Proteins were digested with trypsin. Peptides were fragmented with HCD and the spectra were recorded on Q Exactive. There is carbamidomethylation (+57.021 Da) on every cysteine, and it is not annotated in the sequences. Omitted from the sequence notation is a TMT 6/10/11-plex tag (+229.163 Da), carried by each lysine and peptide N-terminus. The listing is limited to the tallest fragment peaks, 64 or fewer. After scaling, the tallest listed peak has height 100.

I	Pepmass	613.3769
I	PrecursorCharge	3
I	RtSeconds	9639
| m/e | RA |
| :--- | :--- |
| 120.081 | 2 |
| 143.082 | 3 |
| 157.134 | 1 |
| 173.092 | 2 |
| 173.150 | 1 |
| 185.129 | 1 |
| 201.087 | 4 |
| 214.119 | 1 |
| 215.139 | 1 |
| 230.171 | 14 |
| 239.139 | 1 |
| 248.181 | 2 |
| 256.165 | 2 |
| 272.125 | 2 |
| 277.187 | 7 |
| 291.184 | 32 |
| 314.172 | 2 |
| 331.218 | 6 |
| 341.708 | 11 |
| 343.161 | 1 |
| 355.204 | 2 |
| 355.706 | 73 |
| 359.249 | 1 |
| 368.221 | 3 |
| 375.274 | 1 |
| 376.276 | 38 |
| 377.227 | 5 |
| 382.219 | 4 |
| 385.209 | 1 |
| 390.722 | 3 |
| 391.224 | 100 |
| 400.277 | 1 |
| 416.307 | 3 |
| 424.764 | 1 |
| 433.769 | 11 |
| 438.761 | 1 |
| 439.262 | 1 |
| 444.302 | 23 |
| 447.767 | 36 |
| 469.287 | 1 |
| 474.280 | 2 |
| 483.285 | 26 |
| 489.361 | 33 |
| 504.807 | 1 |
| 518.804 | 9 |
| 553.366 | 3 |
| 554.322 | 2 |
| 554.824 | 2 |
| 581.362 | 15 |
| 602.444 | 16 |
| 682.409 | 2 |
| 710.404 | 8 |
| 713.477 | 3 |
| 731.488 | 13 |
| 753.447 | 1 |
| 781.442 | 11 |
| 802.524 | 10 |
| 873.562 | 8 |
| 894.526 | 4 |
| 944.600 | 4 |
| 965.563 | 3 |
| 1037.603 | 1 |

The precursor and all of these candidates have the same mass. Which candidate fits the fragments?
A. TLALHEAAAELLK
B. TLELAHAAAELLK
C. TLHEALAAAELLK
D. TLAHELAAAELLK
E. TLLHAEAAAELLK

C
Compare the matched b and y ions: 15 for A, 15 for B, 21 for C, 17 for D and 15 for E.

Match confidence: secure
Labelled peaks:
143.082: internal AA
157.134: internal AL-28
173.092: internal EA-28
185.129: internal AL
201.087: internal EA
214.119: internal AAA
230.171: tag ion
256.165: internal ALA
272.125: internal AAE
291.184: b3(2+)
314.172: internal EAL
331.218: b1
343.161: internal AAAE
355.706: b4(2+)
359.249: y1-17
376.276: y1
382.219: b5-18(2+)
385.209: internal EALA
391.224: b5(2+)
416.307: a2
438.761: b6-18(2+)
439.262: b6-18(2+) iso1
444.302: b2
447.767: b6(2+)
474.280: b7-18(2+)
483.285: b7(2+)
489.361: y2
518.804: b8(2+)
553.366: a3
554.322: b9(2+)
554.824: b9(2+) iso1
581.362: b3
602.444: y3
682.409: a4
710.404: b4
713.477: y4-18
731.488: y4
753.447: a5
781.442: b5
802.524: y5
873.562: y6
894.526: b6
944.600: y7
965.563: b7